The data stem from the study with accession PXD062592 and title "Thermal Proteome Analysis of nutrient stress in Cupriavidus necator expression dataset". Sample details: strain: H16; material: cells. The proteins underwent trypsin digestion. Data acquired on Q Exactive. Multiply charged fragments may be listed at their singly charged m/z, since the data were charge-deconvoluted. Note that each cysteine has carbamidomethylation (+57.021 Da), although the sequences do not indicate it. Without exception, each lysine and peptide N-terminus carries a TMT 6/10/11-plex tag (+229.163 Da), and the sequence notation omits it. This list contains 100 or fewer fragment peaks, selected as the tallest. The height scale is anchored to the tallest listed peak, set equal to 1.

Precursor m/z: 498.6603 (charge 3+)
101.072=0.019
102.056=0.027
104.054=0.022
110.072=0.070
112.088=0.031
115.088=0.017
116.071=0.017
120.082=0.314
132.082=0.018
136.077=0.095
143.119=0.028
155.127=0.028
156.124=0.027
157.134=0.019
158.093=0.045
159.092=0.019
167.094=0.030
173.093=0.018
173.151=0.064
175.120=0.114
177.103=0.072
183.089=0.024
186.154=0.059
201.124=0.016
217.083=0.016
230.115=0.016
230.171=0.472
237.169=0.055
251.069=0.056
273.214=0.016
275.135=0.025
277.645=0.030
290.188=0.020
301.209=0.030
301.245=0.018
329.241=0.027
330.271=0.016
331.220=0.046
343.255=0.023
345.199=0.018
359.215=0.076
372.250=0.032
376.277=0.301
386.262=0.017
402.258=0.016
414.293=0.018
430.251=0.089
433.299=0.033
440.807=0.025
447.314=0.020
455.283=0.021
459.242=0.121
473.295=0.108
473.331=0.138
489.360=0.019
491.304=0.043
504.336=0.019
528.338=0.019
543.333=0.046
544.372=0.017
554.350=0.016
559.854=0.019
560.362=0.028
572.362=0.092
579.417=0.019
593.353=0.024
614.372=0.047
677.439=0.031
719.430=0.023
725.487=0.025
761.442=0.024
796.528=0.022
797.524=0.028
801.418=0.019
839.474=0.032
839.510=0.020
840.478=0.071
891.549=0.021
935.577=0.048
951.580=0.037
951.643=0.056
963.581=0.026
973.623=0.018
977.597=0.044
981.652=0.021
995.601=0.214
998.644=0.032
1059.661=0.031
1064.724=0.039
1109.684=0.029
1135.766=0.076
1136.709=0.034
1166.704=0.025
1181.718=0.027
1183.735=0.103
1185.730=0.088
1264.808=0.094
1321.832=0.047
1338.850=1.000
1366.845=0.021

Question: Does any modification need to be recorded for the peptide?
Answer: No.

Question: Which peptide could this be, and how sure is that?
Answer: EAIAFKK
Assignment confidence: 0.99
Not ruled out: none

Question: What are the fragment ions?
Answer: 230.171 cleaved tag; 120.082 imm(F); 376.277 y1; 430.251 b2; 1135.766 y6; 359.215 b1; 951.643 y4; 614.372 b4; 331.220 a1; 543.333 b3; 1064.724 y5; 102.056 imm(E); 440.807 y3^2+; 761.442 b5; 559.854 b6^2+; 402.258 a2

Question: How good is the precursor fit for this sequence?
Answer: m/z (calc) = 498.6601; error = +0.3 ppm.